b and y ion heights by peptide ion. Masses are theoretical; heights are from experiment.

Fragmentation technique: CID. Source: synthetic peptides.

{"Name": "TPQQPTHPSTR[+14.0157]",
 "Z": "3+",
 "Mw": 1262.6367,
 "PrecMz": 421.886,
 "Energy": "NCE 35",
 "MZ": [189.135, 199.108, 237.637, 290.182, 306.167, 327.166, 356.690, 377.214, 395.696, 405.217, 455.225, 469.246, 474.267, 533.275, 552.278, 581.802, 611.326, 653.325, 790.384, 809.426],
 "height": [12.1, 12.1, 60.6, 3.0, 15.1, 3.0, 3.0, 18.2, 48.5, 100.0, 15.1, 12.1, 81.8, 30.3, 3.0, 33.3, 3.0, 9.1, 12.1, 9.1],
 "assignment": ["y1", "b2", "y4^2", "y2", "y5^2", "b3", "y6^2", "y3", "b7^2", "y7^2", "b4", "y8^2", "y4", "y9^2", "b5", "y10^2", "y5", "b6", "b7", "y7"]}

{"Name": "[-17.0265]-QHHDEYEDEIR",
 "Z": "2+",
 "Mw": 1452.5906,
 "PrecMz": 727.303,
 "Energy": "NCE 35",
 "MZ": [249.098, 288.203, 386.157, 417.246, 501.184, 519.183, 532.273, 583.705, 603.257, 630.227, 661.315, 671.787, 793.290, 824.378, 922.333, 953.421, 1037.359, 1068.448, 1166.402, 1205.507, 1279.486],
 "height": [7.0, 23.0, 19.0, 20.0, 26.0, 1.0, 17.0, 1.0, 100.0, 29.0, 21.0, 1.0, 13.0, 41.0, 14.0, 37.0, 20.0, 62.0, 19.0, 16.0, 6.0],
 "assignment": ["b2", "y2", "b3", "y3", "b4", "b8^2", "y4", "b9^2", "y9^2", "b5", "y5", "y10^2", "b6", "y6", "b7", "y7", "b8", "y8", "b9", "y9", "b10"]}

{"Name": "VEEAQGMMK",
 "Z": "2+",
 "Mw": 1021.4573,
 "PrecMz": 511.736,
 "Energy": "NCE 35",
 "MZ": [147.113, 229.118, 278.153, 358.161, 397.680, 409.194, 429.198, 462.202, 466.215, 557.257, 594.274, 614.278, 665.311, 745.319, 794.354, 876.359, 923.396],
 "height": [1.0, 38.0, 6.0, 8.0, 2.0, 3.0, 5.0, 5.0, 18.0, 6.0, 10.0, 1.0, 20.0, 4.0, 100.0, 6.0, 7.0],
 "assignment": ["y1", "b2", "y2", "b3", "y7^2", "y3", "b4", "y8^2", "y4", "b5", "y5", "b6", "y6", "b7", "y7", "b8", "y8"]}

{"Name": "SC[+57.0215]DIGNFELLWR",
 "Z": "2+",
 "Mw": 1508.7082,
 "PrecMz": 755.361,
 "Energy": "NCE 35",
 "MZ": [248.070, 361.198, 363.097, 474.282, 476.181, 533.202, 587.366, 631.830, 647.245, 711.845, 716.409, 794.314, 863.477, 923.356, 977.520, 1034.542, 1036.440, 1147.626, 1149.525, 1262.653, 1335.604],
 "height": [6.0, 38.0, 30.0, 36.0, 15.0, 5.0, 24.0, 2.0, 7.0, 3.0, 31.0, 8.0, 23.0, 7.0, 16.0, 100.0, 16.0, 22.0, 25.0, 30.0, 17.0],
 "assignment": ["b2", "y2", "b3", "y3", "b4", "b5", "y4", "y10^2", "b6", "y11^2", "y5", "b7", "y6", "b8", "y7", "y8", "b9", "y9", "b10", "y10", "b11"]}

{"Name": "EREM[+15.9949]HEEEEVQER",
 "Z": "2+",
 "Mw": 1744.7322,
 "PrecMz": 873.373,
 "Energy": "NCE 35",
 "MZ": [286.151, 415.194, 432.220, 531.289, 562.229, 657.767, 660.331, 699.288, 721.796, 730.802, 786.318, 789.374, 808.852, 828.331, 918.416, 957.373, 1047.459, 1086.416, 1184.518, 1215.458, 1314.527, 1331.553, 1442.585, 1460.596, 1571.628],
 "height": [3.0, 24.0, 9.0, 58.0, 5.0, 4.0, 35.0, 5.0, 26.0, 5.0, 2.0, 56.0, 100.0, 29.0, 49.0, 23.0, 17.0, 13.0, 16.0, 39.0, 15.0, 1.0, 8.0, 7.0, 25.0],
 "assignment": ["b2", "b3", "y3", "y4", "b4", "b10^2", "y5", "b5", "b11^2", "y11^2", "b12^2", "y6", "y12^2", "b6", "y7", "b7", "y8", "b8", "y9", "b9", "b10", "y10", "b11", "y11", "b12"]}

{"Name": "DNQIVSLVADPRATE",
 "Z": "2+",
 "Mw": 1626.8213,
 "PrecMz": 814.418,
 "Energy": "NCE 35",
 "MZ": [358.136, 471.220, 476.246, 570.288, 573.299, 635.854, 654.849, 657.320, 688.326, 690.367, 699.883, 740.891, 756.904, 759.363, 770.404, 858.432, 869.473, 940.510, 971.516, 1055.537, 1058.548, 1157.616, 1270.700, 1308.691, 1379.728],
 "height": [4.0, 7.0, 1.0, 12.0, 100.0, 1.0, 2.0, 3.0, 44.0, 2.0, 2.0, 10.0, 1.0, 44.0, 11.0, 34.0, 31.0, 32.0, 8.0, 23.0, 28.0, 15.0, 3.0, 2.0, 2.0],
 "assignment": ["b3", "b4", "y4", "b5", "y5", "y12^2", "b12^2", "b6", "y6", "b13^2", "y13^2", "b14^2", "y14^2", "y7", "b7", "y8", "b8", "b9", "y9", "b10", "y10", "y11", "y12", "b12", "b13"]}